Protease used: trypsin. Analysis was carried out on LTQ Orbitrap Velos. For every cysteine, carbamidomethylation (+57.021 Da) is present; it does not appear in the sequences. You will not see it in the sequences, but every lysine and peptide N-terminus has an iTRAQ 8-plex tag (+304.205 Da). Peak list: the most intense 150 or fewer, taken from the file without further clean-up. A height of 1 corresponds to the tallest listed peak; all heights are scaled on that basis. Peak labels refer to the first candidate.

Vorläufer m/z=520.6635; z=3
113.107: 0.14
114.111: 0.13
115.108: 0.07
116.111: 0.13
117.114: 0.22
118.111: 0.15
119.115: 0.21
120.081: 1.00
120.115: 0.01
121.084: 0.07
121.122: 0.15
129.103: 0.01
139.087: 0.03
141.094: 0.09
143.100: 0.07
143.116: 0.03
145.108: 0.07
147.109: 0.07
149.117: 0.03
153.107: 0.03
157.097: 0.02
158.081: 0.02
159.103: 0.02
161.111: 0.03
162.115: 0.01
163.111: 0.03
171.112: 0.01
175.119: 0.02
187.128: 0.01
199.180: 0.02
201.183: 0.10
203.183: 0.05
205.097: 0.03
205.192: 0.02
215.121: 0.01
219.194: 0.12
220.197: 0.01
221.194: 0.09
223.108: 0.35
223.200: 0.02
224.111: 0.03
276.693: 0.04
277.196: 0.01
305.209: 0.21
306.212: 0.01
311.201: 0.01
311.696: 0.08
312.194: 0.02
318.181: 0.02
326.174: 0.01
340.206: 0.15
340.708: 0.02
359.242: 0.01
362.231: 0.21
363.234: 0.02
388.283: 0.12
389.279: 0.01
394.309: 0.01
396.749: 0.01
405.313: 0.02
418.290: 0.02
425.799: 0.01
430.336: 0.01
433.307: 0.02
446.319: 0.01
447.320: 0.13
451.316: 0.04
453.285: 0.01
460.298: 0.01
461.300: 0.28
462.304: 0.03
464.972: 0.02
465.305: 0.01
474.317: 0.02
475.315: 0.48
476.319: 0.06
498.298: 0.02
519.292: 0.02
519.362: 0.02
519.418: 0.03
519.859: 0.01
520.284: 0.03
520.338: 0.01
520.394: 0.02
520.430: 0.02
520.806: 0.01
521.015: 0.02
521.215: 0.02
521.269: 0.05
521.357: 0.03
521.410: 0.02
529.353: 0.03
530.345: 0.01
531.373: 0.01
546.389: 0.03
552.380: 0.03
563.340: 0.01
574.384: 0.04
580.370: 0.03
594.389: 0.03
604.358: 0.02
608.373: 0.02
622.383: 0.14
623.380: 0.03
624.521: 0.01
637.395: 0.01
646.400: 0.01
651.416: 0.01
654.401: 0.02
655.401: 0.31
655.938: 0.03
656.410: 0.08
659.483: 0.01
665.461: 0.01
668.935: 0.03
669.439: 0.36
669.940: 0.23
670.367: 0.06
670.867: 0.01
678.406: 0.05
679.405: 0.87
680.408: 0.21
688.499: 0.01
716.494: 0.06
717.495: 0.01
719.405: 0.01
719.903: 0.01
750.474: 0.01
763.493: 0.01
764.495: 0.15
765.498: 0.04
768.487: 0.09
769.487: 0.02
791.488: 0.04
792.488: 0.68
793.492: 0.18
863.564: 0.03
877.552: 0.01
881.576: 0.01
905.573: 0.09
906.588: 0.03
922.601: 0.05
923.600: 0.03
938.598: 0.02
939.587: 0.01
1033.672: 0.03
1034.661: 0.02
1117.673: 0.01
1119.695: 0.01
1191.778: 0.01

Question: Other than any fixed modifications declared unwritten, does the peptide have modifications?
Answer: Negative.

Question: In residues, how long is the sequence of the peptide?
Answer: The peptide has 9 residues.

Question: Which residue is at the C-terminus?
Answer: It is glycine (G).

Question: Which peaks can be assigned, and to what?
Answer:
113.107 reporter
114.111 reporter
115.108 reporter
116.111 reporter
117.114 reporter
118.111 reporter
119.115 reporter
120.115 reporter
121.122 reporter
143.116 int GL-CO
171.112 int GL
205.097 y2-H2O
223.108 y2
224.111 y2 13C
305.209 tag ion
306.212 tag ion 13C
318.181 int IFG
362.231 b1
363.234 b1 13C
447.320 a2
475.315 b2
476.319 b2 13C
546.389 int IK
552.380 int KF-CO
580.370 int KF
594.389 a3
622.383 b3
637.395 y3-H2O
655.401 y3
656.410 y3 13C
669.439 b7++
669.940 b7++ 13C
679.405 b4
680.408 b4 13C
716.494 int GLIK
717.495 int GLIK 13C
750.474 y4-H2O
764.495 a5
765.498 a5 13C
768.487 y4
769.487 y4 13C
792.488 b5
793.492 b5 13C
881.576 y5
905.573 b6
938.598 y6

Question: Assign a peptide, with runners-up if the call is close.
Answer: GIFGLIKFG
Conf.: high, 99%
Competing matches: nothing close

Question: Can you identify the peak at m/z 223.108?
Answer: m/z 223.108 is assigned as y2, that is, the last 2 residues (FG), charge 1+.

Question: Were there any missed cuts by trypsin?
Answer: Total missed: 1 (after K7).